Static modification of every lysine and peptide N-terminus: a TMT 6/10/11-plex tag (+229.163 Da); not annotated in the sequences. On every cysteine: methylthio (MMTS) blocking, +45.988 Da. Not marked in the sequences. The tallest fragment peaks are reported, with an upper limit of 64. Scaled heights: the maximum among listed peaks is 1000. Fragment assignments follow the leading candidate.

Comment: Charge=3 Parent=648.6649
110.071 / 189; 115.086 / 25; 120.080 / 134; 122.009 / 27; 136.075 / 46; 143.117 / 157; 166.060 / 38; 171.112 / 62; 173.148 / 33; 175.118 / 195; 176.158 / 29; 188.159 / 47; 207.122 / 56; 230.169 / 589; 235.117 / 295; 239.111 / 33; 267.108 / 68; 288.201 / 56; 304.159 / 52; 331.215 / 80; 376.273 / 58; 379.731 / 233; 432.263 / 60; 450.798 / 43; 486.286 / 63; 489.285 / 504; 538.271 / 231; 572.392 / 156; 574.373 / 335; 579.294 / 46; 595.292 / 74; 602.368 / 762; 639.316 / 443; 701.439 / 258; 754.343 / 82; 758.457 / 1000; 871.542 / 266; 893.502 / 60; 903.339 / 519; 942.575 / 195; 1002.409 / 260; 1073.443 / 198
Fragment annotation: imm H 110.071, int. GL-CO 143.117, int. GL 171.112, y1 175.118, int. PH-CO 207.122, cleaved tag 230.169, int. PH 235.117, int. HE-CO 239.111, int. HE 267.108, y2 304.159, b1 331.215, b2 432.263, b3 489.285, y4 538.271, a4 574.373, b4 602.368, y5 639.316, b5 701.439, y6 754.343, b6 758.457, b7 871.542, y7 903.339, b8 942.575, y8 1002.409, y9 1073.443
ID: TTGLVGLAVCDTPHER
Match confidence: 0.99
PTMs: only the fixed ones; Chemical formula: C79[13C]4H139N22[15N]O26S2; Explained intensity: 85%; Bond coverage: 14 of 15; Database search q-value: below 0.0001; Observed mass: 1942.973 Da

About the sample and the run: Organisms in this study: Mus musculus and Rattus norvegicus. The study asks how soluble guanylyl cyclase (GC1) alpha subunit transfers nitrosothiols to other proteins (transnitrosation) under oxidative stress, including to oxidized thioredoxin 1 and RhoA. Cysteine S-nitrosation targets were identified by TMT-labelled quantitative proteomics with biotin-switch enrichment of modified peptides. Digest: trypsin. Spectra from Q Exactive HF.